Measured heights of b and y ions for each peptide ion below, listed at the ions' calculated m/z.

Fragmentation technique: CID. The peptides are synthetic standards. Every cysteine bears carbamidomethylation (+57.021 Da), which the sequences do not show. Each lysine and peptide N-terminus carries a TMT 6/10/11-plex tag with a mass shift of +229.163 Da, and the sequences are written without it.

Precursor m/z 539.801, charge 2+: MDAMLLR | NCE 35
175.119(25) (y1);288.203(1) (y2);361.211(10) (b1);401.287(3) (y3);476.238(100) (b2);532.328(27) (y4);
547.275(6) (b3);603.365(69) (y5);678.315(21) (b4);718.392(8) (y6);791.399(28) (b5);904.483(7) (b6)

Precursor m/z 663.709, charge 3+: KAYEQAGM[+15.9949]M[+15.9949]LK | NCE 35
376.276(67) (y1);411.268(17) (b3^2);475.789(100) (b4^2);489.360(50) (y2);539.818(50) (b5^2);575.337(83) (b6^2);
603.848(100) (b7^2);677.365(67) (b8^2);750.883(17) (b9^2);807.425(50) (b10^2);840.452(33) (y5);911.489(17) (y6);
950.571(17) (b4);1078.630(17) (b5)

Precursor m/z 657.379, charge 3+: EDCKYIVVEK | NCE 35
359.213(9) (b1);376.276(26) (y1);474.240(43) (b2);490.305(1) (y6^2);496.268(15) (b4^2);505.318(25) (y2);
577.799(51) (b5^2);604.387(37) (y3);634.270(100) (b3);668.934(2) (y7^2);683.876(74) (b7^2);703.455(40) (y4);
733.410(26) (b8^2);748.949(68) (y8^2);797.931(29) (b9^2);806.463(19) (y9^2);816.539(12) (y5);979.603(6) (y6);
1154.592(6) (b5);1267.676(2) (b6);1366.744(2) (b7)

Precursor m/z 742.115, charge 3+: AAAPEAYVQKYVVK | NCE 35
301.207(16) (b1);372.244(27) (b2);376.276(29) (y1);443.282(37) (b3);475.344(25) (y2);540.334(1) (b4);
547.871(7) (y5^2);574.413(15) (y3);611.900(17) (y6^2);661.434(17) (y7^2);669.377(20) (b5);744.435(9) (b10^2);
778.484(18) (y9^2);825.966(37) (b11^2);843.006(2) (y10^2);875.501(45) (b12^2);891.532(100) (y11^2);903.477(14) (b7);
925.035(39) (b13^2);927.050(29) (y12^2);962.569(35) (y13^2);1002.546(9) (b8);1094.734(7) (y5);1130.604(6) (b9);
1222.792(6) (y6);1321.861(3) (y7)

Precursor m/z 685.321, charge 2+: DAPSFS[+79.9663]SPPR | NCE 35
272.172(6) (y2);312.131(1) (y5^2);345.197(60) (b1);369.224(58) (y3);416.234(33) (b2);429.181(17) (y7^2);
456.257(100) (y4);477.708(3) (y8^2);513.287(9) (b3);600.319(17) (b4);623.255(13) (y5);747.387(17) (b5);
770.323(10) (y6);857.355(21) (y7);914.386(4) (b6);954.408(24) (y8);1001.418(4) (b7);1025.445(30) (y9);
1098.471(7) (b8);1195.523(7) (b9)

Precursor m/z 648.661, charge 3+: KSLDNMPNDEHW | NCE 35
342.156(6) (y2);394.276(2) (b3^2);451.789(33) (b4^2);471.199(8) (y3);508.811(8) (b5^2);574.331(17) (b6^2);
587.428(4) (b1);622.857(1) (b7^2);679.879(6) (b8^2);737.392(97) (b9^2);797.321(5) (y6);801.914(100) (b10^2);
870.443(11) (b11^2);902.571(2) (b4);1042.405(6) (y8);1147.655(2) (b6)

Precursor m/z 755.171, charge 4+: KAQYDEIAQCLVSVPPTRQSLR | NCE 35
288.203(1) (y2);294.218(4) (b1^2);330.201(4) (y5^2);375.235(1) (y3);380.725(2) (y6^2);393.766(12) (b3^2);
429.251(2) (y7^2);475.297(6) (b4^2);477.778(15) (y8^2);503.294(4) (y4);504.949(1) (y13^3);527.312(3) (y9^2);
532.811(78) (b5^2);547.635(2) (y14^3);570.828(7) (y10^2);587.428(9) (b1);597.332(62) (b6^2);609.009(2) (y16^3);
620.362(10) (y11^2);652.023(4) (y17^3);653.874(57) (b7^2);658.465(6) (b2);659.395(4) (y5);676.904(12) (y12^2);
689.393(44) (b8^2);690.365(9) (y18^3);744.720(12) (y19^3);760.442(1) (y6);786.524(7) (b3);787.406(20) (y20^3);
811.085(2) (y21^3);820.949(12) (y14^2);833.437(14) (b10^2);839.130(4) (b18^3);856.467(39) (y15^2);857.495(13) (y7);
881.816(5) (b19^3);889.979(19) (b11^2);910.826(5) (b20^3);913.009(13) (y16^2);939.513(18) (b12^2);948.521(11) (b21^3);
949.587(6) (b4);954.548(100) (y8);977.531(43) (y17^2);983.029(4) (b13^2);1032.564(2) (b14^2);1035.044(16) (y18^2);
1053.616(8) (y9);1064.614(4) (b5);1081.090(1) (b15^2);1116.576(13) (y19^2);1140.648(2) (y10);1180.140(2) (b17^2);
1180.605(4) (y20^2);1193.657(3) (b6);1216.124(5) (y21^2);1306.741(4) (b7);1352.801(6) (y12);1377.778(3) (b8)

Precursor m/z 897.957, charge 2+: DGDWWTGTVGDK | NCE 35
345.197(12) (b1);376.276(59) (y1);402.219(4) (b2);491.303(4) (y2);517.246(100) (b3);548.324(22) (y3);
647.393(11) (y4);703.325(20) (b4);748.440(7) (y5);805.462(26) (y6);889.404(19) (b5);906.509(17) (y7);
990.452(12) (b6);1047.473(6) (b7);1092.589(20) (y8);1148.521(8) (b8);1247.589(10) (b9);1278.668(66) (y9);
1304.611(3) (b10);1393.695(2) (y10);1419.638(46) (b11);1450.716(12) (y11)

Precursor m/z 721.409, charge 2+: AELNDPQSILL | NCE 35
245.186(25) (y2);543.334(25) (b3);657.377(75) (b4);670.413(75) (y6);772.404(75) (b5);997.515(25) (b7);
1084.547(25) (b8);1197.631(100) (b9)

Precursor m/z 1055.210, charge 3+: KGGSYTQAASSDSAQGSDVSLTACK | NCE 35
376.276(9) (y1);476.287(3) (b5^2);504.291(1) (y7^2);526.811(4) (b6^2);536.306(24) (y2);587.428(8) (b1);
590.840(30) (b7^2);607.344(31) (y3);626.359(31) (b8^2);633.832(2) (y10^2);644.450(2) (b2);661.877(27) (b9^2);
697.861(5) (y11^2);701.471(2) (b3);705.393(25) (b10^2);708.391(61) (y4);733.380(2) (y12^2);748.909(9) (b11^2);
776.896(1) (y13^2);788.503(5) (b4);806.423(82) (b12^2);821.475(29) (y5);834.409(2) (y14^2);849.939(18) (b13^2);
877.925(2) (y15^2);885.457(48) (b14^2);908.507(84) (y6);921.441(3) (y16^2);949.486(100) (b15^2);951.566(9) (b5);
956.960(3) (y17^2);977.997(33) (b16^2);992.478(2) (y18^2);1007.576(41) (y7);1021.513(21) (b17^2);1079.027(95) (b18^2);
1107.031(3) (y20^2);1122.603(23) (y8);1128.561(82) (b19^2);1172.077(35) (b20^2);1180.673(12) (b7);1209.635(19) (y9);
1228.619(35) (b21^2);1251.710(16) (b8);1266.656(57) (y10);1279.143(26) (b22^2);1314.661(15) (b23^2);1322.747(22) (b9);
1394.715(27) (y11);1409.779(7) (b10);1465.752(9) (y12);1496.811(7) (b11);1552.784(22) (y13);1611.838(11) (b12);
1667.811(4) (y14);1698.870(4) (b13);1754.843(4) (y15);1769.907(6) (b14);1841.875(5) (y16);1897.966(2) (b15);
1912.912(2) (y17);1954.987(1) (b16);1983.949(1) (y18)

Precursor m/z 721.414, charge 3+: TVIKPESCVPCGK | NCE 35
331.218(5) (b1);345.694(8) (y4^2);376.276(4) (y1);430.286(7) (b2);433.297(9) (y2);450.818(18) (b4^2);
475.243(1) (y6^2);499.344(2) (b5^2);543.370(8) (b3);563.865(34) (b6^2);593.328(9) (y3);607.381(10) (b7^2);
631.807(1) (y9^2);687.397(58) (b8^2);690.381(100) (y4);736.931(43) (b9^2);785.457(2) (b10^2);789.449(7) (y5);
810.436(12) (y10^2);865.473(5) (b11^2);866.978(12) (y11^2);893.983(2) (b12^2);900.628(7) (b4);916.512(13) (y12^2);
949.480(4) (y6);1036.512(13) (y7);1126.724(1) (b6);1165.554(1) (y8);1262.607(16) (y9);1373.786(2) (b8);
1472.855(5) (b9)

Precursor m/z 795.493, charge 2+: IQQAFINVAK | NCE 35
343.254(46) (b1);376.276(78) (y1);447.313(72) (y2);471.313(43) (b2);546.381(31) (y3);560.340(2) (y8^2);
599.371(65) (b3);624.369(1) (y9^2);660.424(100) (y4);670.409(77) (b4);773.508(80) (y5);817.477(76) (b5);
920.577(86) (y6);930.561(65) (b6);991.614(70) (y7);1044.604(50) (b7);1119.672(46) (y8);1143.672(62) (b8);
1214.709(55) (b9);1247.731(81) (y9)